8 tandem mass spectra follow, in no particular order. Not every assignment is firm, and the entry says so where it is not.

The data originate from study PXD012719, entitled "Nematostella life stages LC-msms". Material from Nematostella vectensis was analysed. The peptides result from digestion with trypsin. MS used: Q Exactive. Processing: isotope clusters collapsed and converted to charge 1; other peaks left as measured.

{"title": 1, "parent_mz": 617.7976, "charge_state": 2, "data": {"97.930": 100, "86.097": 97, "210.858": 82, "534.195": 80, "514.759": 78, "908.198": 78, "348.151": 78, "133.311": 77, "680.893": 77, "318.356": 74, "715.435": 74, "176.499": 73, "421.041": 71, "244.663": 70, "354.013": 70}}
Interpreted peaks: 86.10 -> Imm-L/I, 534.20 -> b4
Proposed sequence: FPEC(+57.02)LQADVR - 0.30

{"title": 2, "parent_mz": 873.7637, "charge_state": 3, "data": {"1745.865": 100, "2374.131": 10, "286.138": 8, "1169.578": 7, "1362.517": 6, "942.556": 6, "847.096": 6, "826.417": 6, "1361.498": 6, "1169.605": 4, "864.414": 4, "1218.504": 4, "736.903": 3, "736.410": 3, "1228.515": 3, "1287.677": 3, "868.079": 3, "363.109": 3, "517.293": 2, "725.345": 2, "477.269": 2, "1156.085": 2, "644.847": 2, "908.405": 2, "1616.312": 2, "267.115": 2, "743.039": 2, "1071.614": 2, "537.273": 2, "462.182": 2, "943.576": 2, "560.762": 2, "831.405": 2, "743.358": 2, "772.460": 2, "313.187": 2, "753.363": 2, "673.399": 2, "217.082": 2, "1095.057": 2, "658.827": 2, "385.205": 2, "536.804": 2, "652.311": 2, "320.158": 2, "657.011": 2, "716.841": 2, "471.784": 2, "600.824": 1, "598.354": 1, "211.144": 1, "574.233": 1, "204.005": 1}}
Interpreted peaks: nothing assigned
Proposed sequence: unknown

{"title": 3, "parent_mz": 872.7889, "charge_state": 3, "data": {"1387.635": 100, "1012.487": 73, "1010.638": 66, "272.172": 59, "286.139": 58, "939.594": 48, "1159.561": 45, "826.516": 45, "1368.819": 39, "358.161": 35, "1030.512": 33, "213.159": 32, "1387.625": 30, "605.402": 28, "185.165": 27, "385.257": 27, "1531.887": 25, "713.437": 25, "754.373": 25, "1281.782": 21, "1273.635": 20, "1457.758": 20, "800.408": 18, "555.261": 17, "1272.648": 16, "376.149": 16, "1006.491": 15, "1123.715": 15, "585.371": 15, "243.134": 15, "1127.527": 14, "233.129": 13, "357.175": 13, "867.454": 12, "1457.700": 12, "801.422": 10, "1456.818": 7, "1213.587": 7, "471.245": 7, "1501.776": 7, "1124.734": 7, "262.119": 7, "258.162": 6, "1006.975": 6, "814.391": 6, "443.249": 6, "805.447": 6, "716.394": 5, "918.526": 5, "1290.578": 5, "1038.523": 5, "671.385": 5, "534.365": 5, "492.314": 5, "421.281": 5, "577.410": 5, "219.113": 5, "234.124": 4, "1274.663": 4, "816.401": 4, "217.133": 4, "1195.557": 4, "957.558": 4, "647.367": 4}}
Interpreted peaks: 605.40 -> b6, 1006.49 -> y18 2+, 1457.70 -> y12, 1213.59 -> y10, 492.31 -> b5, 577.41 -> a6, 1195.56 -> y10-H2O
Proposed sequence: APPILLPPGTMAPFNSQNTFFLDK - 0.35

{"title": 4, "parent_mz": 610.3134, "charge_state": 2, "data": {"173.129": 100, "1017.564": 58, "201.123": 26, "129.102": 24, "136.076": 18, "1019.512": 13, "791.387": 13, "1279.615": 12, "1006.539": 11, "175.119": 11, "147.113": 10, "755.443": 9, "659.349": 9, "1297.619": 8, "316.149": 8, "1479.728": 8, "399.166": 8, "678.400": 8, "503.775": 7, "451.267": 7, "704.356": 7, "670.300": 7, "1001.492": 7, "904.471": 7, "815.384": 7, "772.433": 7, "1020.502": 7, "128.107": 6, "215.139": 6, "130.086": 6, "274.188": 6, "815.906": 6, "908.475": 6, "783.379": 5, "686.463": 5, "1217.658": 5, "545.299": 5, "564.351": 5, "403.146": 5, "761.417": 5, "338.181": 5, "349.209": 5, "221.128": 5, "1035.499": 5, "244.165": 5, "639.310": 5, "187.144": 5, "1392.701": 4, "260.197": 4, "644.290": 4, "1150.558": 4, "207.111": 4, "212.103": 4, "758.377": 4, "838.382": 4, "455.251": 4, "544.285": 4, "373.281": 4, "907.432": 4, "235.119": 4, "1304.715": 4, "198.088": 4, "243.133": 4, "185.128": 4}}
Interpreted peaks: 173.13 -> a2, 201.12 -> b2, 791.39 -> y7, 175.12 -> y1, 316.15 -> b3, 704.36 -> y6, 1001.49 -> y9-H2O, 904.47 -> y8, 274.19 -> y2
Proposed sequence: TVDLSSLDDVR - 0.85
Calculated mass: 1218.6092 Da

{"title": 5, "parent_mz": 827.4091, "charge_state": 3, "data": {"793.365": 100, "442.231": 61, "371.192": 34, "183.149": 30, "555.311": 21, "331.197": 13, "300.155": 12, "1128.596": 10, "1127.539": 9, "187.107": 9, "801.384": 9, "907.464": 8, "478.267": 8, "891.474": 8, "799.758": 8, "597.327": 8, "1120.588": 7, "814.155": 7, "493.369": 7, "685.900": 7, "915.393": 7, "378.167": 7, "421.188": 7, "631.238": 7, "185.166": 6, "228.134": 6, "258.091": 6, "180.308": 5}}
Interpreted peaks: nothing assigned
Proposed sequence: no peptide assigned

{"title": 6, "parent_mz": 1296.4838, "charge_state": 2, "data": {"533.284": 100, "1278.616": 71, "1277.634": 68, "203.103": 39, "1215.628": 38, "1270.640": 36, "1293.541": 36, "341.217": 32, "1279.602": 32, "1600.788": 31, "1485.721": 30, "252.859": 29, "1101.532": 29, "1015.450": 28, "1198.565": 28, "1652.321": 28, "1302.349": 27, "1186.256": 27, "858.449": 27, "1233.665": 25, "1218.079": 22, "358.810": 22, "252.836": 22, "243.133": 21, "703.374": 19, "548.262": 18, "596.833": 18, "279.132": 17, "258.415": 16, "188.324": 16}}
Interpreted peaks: nothing assigned
Proposed sequence: none found

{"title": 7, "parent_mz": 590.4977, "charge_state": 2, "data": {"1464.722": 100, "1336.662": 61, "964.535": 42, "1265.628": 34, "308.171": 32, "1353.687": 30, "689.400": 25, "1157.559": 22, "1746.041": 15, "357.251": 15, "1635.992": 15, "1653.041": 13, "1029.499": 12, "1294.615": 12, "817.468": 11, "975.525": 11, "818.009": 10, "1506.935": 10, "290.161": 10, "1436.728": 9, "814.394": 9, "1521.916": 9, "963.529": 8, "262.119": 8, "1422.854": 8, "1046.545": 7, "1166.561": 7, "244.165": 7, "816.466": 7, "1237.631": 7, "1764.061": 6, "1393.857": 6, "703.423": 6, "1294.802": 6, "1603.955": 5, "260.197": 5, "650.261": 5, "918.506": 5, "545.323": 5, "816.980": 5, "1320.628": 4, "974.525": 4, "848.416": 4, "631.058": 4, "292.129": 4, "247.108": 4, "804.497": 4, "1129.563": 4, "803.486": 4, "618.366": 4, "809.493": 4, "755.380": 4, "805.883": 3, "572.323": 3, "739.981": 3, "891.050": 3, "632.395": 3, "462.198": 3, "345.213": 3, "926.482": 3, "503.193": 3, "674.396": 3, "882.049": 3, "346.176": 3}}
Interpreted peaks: nothing assigned
Proposed sequence: unidentified

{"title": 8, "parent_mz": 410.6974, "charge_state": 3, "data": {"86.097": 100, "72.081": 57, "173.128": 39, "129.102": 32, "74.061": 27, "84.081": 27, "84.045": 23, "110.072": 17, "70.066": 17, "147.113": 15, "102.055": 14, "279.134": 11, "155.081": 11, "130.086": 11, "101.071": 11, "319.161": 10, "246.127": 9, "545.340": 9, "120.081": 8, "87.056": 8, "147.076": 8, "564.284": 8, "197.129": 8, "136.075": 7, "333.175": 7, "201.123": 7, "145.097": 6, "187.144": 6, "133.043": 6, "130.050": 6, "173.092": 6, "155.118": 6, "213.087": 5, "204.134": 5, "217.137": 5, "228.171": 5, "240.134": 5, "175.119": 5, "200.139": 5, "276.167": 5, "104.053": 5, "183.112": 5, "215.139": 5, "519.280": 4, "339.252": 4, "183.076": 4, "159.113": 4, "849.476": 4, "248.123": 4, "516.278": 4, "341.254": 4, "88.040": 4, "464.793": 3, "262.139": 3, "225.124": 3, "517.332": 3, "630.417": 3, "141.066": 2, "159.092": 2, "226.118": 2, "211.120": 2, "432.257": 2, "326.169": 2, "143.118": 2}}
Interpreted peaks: nothing assigned
Proposed sequence: unassigned